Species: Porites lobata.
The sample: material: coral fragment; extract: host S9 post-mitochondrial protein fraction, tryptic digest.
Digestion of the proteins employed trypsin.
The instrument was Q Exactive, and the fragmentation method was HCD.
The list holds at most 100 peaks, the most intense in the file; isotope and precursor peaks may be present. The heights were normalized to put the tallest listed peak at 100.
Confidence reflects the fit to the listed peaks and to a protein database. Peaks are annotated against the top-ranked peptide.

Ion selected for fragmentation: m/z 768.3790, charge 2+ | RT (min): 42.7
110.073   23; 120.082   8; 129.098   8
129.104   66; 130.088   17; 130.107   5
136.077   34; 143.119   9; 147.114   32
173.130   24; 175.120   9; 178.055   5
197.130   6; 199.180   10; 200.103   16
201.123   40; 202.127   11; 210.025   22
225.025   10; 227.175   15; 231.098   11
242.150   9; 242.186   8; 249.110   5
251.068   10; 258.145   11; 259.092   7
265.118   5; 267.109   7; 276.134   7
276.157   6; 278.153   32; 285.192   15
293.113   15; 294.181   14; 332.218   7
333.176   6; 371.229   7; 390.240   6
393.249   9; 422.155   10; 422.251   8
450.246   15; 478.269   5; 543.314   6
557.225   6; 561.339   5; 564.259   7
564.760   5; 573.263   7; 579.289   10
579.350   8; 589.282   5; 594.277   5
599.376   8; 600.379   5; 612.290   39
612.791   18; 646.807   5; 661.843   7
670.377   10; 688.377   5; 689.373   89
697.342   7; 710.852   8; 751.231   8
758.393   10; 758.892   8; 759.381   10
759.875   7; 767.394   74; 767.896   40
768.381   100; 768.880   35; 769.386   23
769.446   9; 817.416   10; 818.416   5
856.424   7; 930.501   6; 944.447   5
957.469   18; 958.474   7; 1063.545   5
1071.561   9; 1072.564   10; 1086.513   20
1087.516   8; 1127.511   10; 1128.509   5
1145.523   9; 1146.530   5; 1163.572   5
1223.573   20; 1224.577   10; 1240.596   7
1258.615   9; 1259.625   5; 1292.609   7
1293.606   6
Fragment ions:
147.114 y1
278.153 y2
478.269 y4
856.424 y7
957.469 y8
1086.513 y9
1223.573 y10
612.290 y10^2+
697.342 y12^2+
200.103 b3
450.246 b5
579.289 b6
944.447 b9
1145.523 b11
573.263 b11^2+
1258.615 b12
129.104 y1-H2O
130.088 y1-NH3
1127.511 b11-H2O
564.259 b11-H2O^2+
1240.596 b12-H2O
422.251 a5
759.381 precursor-H2O^2+
768.381 precursor^2+
242.150 int. AGI
110.073 immonium H
136.077 immonium Y
130.107 y1-H2O iso1
564.760 b11-H2O^2+ iso1
612.791 y10^2+ iso1
768.880 precursor^2+ iso1
769.386 precursor^2+ iso2
958.474 y8 iso1
1087.516 y9 iso1
1128.509 b11-H2O iso1
1146.530 b11 iso1
1224.577 y10 iso1
1259.625 b12 iso1
Proposed peptides:
#1 AAGIHETTYNSIMK: 99%
PTMs: none
Precursor error: -1.0 ppm
Explained intensity: 48%
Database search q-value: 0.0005
Neutral mass: 1534.743 Da
Termini: one end was not made by the enzyme
Residues the ladder does not order: T8-Y9